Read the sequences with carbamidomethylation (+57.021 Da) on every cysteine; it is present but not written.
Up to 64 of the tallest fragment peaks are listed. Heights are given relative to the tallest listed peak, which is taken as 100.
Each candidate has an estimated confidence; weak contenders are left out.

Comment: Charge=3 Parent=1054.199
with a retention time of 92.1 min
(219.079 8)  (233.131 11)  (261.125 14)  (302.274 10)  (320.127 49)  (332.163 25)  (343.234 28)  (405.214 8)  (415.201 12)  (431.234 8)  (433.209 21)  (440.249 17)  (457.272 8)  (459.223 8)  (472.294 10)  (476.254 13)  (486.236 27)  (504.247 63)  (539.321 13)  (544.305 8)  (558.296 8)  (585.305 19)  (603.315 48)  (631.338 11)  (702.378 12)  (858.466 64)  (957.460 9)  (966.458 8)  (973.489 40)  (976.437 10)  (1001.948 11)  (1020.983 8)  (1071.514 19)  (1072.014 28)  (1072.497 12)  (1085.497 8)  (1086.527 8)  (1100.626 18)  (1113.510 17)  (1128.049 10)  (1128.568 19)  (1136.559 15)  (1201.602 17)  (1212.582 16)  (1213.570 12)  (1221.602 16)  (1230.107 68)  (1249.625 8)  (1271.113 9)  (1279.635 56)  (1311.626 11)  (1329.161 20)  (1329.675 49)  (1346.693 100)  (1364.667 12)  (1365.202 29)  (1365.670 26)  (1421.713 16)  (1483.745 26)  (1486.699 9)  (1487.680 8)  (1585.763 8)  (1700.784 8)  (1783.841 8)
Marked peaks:
y13	1346.693
y22^2	1230.107
y9	858.466
b5	504.247
y23^2	1279.635
b3	320.127
y13-NH3	1329.675
b6	603.315
y10	973.489
y3	343.234
y19^2+i	1072.014
b5-H2O	486.236
y14	1483.745
int AM(ox)L	332.163
b4	433.209
y24^2	1329.161
y19^2	1071.514
b6-H2O	585.305
y21^2	1201.602
y4-NH3	440.249
y22-NH3^2	1221.602
y11	1136.559
int M(ox)L	261.125
a5	476.254
y25^2	1364.667
b7	702.378
b4-H2O	415.201
y6	631.338
int M(ox)L-CO	233.131
y20^2	1128.049
y23-NH3^2	1271.113
int AM(ox)	219.079
y4	457.272
a4	405.214
y16	1783.841
y18^2	1020.983
y5	544.305
y12	1249.625
Likeliest peptide: TAM(ox)LAVVGFLTQENWHPLYN(deam)GGLSSNPVK (prob. 99%)
Mods: oxidation on M3 and deamidation on N20
Formula: C143H218N36O43S
Intensity explained: 75%
Cleavages seen: 20 of 28
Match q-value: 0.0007
Organism: Ectocarpus siliculosus
Order not shown by the fragments: T1-M3, Q12-E13, N14-W15, G21-L23, P27-K29

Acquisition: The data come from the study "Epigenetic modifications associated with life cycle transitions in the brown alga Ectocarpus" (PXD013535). This one is from Ectocarpus siliculosus. Recorded for this sample: strain: Ec32; material: histones from isolated nuclei; extract: acid-extracted histones, SDS-PAGE gel band, protease digest. The digest was prepared with trypsin. The spectra come from Q Exactive HF-X, and fragmentation was by HCD.